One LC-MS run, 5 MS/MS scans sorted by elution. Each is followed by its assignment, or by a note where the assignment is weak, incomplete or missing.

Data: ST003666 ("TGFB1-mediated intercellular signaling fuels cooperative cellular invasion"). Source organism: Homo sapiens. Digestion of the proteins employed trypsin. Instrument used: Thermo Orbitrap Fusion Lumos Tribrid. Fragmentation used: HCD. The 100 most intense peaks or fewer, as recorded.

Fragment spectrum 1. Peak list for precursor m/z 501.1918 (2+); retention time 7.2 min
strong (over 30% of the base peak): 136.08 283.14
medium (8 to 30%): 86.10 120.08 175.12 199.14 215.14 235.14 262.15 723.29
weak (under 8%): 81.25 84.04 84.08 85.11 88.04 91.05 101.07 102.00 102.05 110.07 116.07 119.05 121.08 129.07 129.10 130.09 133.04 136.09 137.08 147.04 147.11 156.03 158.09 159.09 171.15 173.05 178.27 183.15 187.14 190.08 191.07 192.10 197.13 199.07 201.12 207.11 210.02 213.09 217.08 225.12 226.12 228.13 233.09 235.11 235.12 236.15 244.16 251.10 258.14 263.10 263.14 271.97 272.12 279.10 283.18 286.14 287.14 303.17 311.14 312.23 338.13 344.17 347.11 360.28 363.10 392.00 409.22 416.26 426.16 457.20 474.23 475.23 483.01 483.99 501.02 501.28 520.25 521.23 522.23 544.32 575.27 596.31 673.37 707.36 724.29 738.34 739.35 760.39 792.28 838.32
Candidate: YDSDC[+57.0215]WR
Estimated confidence: about even, 45%
Observed mass: 1000.369 Da
Peaks accounted for: immonium D at 88.04; immonium C(cam) at 133.04; immonium Y at 136.08; immonium Y+i at 137.08; y1-NH3 at 158.09; immonium W at 159.09; y1 at 175.12; a2 at 251.10; b2 at 279.10; a3 at 338.13; y2-NH3 at 344.17; SDC[+57.0215] internal at 363.10; y3 at 521.23; y3+i at 522.23; y5 at 723.29; y5+i at 724.29; y6 at 838.32

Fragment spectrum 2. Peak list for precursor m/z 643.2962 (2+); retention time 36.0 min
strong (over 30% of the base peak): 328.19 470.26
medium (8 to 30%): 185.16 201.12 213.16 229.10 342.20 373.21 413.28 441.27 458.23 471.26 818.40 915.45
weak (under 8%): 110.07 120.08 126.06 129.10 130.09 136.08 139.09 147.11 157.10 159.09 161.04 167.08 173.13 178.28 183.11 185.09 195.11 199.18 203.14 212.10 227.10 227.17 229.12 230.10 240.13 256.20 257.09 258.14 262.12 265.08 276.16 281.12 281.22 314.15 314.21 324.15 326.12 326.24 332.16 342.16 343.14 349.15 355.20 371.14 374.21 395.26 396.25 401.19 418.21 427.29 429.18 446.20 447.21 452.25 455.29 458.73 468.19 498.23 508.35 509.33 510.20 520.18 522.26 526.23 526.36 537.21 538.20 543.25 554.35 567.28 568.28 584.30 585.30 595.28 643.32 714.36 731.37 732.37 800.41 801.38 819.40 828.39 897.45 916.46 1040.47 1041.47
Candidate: C[+39.9949]LNPSFNPPEK
Estimated confidence: more likely than not, 75%
Observed mass: 1284.578 Da
Peaks accounted for: immonium F at 120.08; y1-H2O at 129.10; y1-NH3 at 130.09; y1 at 147.11; a2 at 229.10; a2+i at 230.10; b2 at 257.09; y2-H2O at 258.14; y2 at 276.16; PSF-H2O internal at 314.15; PPE internal at 324.15; PSF internal at 332.16; a3 at 343.14; y3-H2O at 355.20; b3 at 371.14; y3 at 373.21; y3+i at 374.21; NPSF internal at 446.20; NPSF internal+i at 447.21; y4-H2O at 452.25; y8(2+) at 458.23; y8(2+)+i at 458.73; b4 at 468.19; y4 at 470.26; y4+i at 471.26; b5-H2O at 537.21; PSFNP internal at 543.25; y5-NH3 at 567.28; y5-NH3+i at 568.28; y5 at 584.30; y5+i at 585.30; y6 at 731.37; y6+i at 732.37; y7-NH3 at 801.38; y7 at 818.40; y7+i at 819.40; y8-H2O at 897.45; y8 at 915.45; y8+i at 916.46

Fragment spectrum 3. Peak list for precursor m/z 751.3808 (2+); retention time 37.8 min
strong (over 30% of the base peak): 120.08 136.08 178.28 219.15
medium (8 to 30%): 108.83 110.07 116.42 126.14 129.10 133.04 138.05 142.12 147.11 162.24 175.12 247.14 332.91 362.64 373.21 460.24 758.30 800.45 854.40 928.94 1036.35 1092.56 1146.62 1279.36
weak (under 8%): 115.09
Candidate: VFYYEILNSPEK
Estimated confidence: almost certain, 99%
Modified residues: none
Bond coverage: 6 of 11
Observed mass: 1500.747 Da
Peptide ends: one end was not made by the enzyme
Peaks accounted for: immonium F at 120.08; y1-H2O at 129.10; immonium Y at 136.08; y1 at 147.11; a2 at 219.15; b2 at 247.14; y3 at 373.21; y4 at 460.24; y7 at 800.45; y9 at 1092.56

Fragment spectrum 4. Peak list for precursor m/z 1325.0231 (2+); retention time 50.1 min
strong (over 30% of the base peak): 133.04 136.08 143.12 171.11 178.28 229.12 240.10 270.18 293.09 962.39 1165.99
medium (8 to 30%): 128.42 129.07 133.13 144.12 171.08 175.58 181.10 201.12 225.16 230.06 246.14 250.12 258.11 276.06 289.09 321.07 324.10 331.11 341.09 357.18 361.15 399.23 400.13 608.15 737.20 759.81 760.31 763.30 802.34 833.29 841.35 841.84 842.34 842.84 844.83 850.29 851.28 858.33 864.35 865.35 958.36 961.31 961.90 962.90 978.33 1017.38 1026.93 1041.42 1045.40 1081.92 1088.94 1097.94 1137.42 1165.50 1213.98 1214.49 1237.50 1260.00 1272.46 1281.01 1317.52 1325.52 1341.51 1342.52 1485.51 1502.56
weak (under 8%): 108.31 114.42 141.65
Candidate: GIVEQC[+57.0215]C[+57.0215]TSIC[+57.0215]SLYQLENYC[+57.0215]N + a calcium ion in place of two protons (+37.947 Da) (site open)
Estimated confidence: about even, 40%
Observed mass: 2648.032 Da
Peaks accounted for: immonium C(cam) at 133.04; immonium Y at 136.08; a2 at 143.12; a2+i at 144.12; b2 at 171.11; b3 at 270.18; y2-NH3 at 276.06; y2 at 293.09; VEQ internal at 357.18; SIC[+57.0215] internal at 361.15; b4 at 399.23; y5 at 737.20; y7-NH3 at 961.31; y7 at 978.33; y10 at 1341.51

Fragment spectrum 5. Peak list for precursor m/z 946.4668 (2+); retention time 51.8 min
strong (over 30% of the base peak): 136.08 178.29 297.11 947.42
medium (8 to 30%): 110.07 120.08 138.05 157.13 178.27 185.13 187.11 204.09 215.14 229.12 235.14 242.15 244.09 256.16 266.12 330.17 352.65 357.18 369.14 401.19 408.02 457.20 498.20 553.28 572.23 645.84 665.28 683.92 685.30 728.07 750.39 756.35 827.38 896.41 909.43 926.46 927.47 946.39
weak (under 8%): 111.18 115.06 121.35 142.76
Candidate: AIAANEADAVTLDAGLVYD
Estimated confidence: highly likely, 85%
Modified residues: none
Bond coverage: 6 of 18
Taxon: Homo sapiens
Observed mass: 1890.919 Da
Peptide ends: one end was not made by the enzyme
Peaks accounted for: immonium Y at 136.08; a2 at 157.13; b2 at 185.13; AGL internal at 242.15; DAG internal at 244.09; b3 at 256.16; y2 at 297.11; ADAV internal at 357.18; b8 at 756.35; b9 at 827.38; b10-NH3 at 909.43; b10 at 926.46